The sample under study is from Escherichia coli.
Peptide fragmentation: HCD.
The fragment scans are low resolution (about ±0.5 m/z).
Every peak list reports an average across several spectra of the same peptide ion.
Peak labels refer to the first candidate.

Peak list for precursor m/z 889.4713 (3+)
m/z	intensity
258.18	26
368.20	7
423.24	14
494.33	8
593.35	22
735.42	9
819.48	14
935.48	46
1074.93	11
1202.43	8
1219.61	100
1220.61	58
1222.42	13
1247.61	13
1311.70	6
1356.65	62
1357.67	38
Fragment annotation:
- y12, 1219.61
- y13, 1356.65
- y12 isotope, 1220.61
- y13 isotope, 1357.67
- y8-H2O^2, 423.24
- y20^2, 1074.93
- b7^2, 368.20
Candidates, best first:
- KL[+6.0201]GLTNTTFQTVHGLDAPGQFSTAR (0.60)